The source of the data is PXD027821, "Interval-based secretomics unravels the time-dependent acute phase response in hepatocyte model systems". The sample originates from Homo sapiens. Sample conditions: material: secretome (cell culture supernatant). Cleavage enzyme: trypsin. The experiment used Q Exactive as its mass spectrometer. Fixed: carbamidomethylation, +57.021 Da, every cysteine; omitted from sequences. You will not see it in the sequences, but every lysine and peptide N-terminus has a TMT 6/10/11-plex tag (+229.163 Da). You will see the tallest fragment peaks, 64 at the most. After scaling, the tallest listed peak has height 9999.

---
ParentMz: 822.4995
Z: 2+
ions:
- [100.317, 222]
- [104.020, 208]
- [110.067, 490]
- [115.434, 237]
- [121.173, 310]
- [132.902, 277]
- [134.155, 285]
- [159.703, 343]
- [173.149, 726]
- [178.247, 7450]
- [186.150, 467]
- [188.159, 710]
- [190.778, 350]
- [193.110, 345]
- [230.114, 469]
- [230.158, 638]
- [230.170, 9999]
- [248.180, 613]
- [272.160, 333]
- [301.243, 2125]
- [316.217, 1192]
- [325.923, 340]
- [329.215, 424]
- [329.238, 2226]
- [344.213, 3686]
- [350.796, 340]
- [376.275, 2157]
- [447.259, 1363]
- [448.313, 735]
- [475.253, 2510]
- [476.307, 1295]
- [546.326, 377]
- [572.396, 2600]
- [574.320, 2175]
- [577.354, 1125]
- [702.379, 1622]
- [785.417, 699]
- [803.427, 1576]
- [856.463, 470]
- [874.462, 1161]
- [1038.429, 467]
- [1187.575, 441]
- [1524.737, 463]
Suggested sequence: NMVQTAVVPVK
Confidence: confident
Calculated monoisotopic mass: 1642.9846 Da
Precursor mass error: -0.1 ppm
Matched intensity: 56%
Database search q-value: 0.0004
From protein: Nuclear inhibitor of protein phosphatase 1 (PPP1R8, Q12972)
Position in protein: 224-234
Organism: Homo sapiens
Measured neutral mass: 1642.984 Da
Residues whose order the peaks leave open: P9-V10
Interpreted peaks:
* 230.170 = intact tag
* 272.160 = internal TAV
* 316.217 = a1
* 344.213 = b1
* 376.275 = y1
* 447.259 = a2
* 475.253 = b2
* 546.326 = a3
* 572.396 = y3
* 574.320 = b3
* 702.379 = b4
* 785.417 = b5-H2O
* 803.427 = b5
* 874.462 = b6